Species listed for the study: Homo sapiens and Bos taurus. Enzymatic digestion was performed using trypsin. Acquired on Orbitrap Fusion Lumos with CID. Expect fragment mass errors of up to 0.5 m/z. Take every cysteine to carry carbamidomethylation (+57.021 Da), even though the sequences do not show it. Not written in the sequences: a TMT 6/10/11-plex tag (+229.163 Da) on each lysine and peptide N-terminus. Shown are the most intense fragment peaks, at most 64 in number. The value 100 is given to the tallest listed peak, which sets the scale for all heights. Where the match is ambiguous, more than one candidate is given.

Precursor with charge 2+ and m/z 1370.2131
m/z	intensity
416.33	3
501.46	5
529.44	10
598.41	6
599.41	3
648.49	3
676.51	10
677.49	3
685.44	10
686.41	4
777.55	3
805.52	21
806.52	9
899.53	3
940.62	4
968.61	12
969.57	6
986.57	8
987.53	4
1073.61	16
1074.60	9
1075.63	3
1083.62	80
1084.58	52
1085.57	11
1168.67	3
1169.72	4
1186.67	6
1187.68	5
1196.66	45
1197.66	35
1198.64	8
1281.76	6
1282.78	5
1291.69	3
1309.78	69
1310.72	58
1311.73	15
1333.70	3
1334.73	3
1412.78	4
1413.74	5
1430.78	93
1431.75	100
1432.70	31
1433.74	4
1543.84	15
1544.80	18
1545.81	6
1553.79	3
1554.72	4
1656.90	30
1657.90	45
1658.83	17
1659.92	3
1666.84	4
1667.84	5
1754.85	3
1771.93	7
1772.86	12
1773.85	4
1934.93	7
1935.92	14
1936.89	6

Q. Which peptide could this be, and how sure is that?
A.
1. EGLFEYDLLPFLSSTISPYYR: 99%

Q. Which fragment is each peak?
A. y4 598.41, y5 685.44, y7 899.53, y8 986.57, y9 1073.61, y10 1186.67, y11 1333.70, y12 1430.78, y13 1543.84, y14 1656.90, y15 1771.93, y16 1934.93, b2 416.33, b3 529.44, b4 676.51, b5 805.52, b6 968.61, b7 1083.62, b8 1196.66, b9 1309.78, b11 1553.79, b12 1666.84, y10-NH3 1169.72, y12-H2O 1412.78, y12-NH3 1413.74, b9-H2O 1291.69, a4 648.49, a5 777.55, a6 940.62, a9 1281.76, y4 isotope 599.41, b4 isotope 677.49, y5 isotope 686.41, b5 isotope 806.52, y8 isotope 987.53, y9 isotope 1074.60, b7 isotope 1084.58, y10 isotope 1187.68, b8 isotope 1197.66, b9 isotope 1310.72, y11 isotope 1334.73, y12 isotope 1431.75

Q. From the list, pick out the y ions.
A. y4, y5, y7, y8, y9, y10, y11, y12, y13, y14, y15 and y16.